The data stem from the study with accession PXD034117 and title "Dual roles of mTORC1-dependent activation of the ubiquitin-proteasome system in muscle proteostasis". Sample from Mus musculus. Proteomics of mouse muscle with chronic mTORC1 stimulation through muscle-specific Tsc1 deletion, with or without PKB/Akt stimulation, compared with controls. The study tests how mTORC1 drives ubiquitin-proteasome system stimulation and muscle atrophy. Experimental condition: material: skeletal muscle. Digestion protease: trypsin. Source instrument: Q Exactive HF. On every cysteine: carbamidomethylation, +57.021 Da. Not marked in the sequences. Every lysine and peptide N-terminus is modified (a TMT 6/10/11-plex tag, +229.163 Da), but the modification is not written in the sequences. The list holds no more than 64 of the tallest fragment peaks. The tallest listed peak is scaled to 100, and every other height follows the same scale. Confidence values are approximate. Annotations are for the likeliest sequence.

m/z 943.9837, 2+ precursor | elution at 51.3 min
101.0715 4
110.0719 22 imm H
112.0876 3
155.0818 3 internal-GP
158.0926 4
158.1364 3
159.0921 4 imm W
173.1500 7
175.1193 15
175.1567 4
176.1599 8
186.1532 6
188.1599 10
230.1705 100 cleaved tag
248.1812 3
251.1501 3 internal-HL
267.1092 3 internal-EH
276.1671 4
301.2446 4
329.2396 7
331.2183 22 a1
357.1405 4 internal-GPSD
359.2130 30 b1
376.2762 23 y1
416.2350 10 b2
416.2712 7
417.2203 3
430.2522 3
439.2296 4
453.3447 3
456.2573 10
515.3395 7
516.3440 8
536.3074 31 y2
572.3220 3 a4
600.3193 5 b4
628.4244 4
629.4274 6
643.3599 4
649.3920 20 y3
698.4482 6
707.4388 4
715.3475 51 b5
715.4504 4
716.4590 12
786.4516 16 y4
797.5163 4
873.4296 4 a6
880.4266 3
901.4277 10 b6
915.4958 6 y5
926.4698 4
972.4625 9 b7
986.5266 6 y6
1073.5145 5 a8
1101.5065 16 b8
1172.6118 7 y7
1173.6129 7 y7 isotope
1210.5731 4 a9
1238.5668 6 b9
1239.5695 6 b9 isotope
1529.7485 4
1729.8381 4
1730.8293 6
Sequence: EGPSDWAEHLCK
Certainty: 99%
Runners-up: none in contention
Molecular formula: C77[13C]8H129N19[15N]2O25S; Monoisotopic mass: 1885.9398 Da; Mass error: +6.9 ppm; Intensity explained: 70%; Cleavages seen: 10 of 11; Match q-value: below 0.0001; Taxon: Mus musculus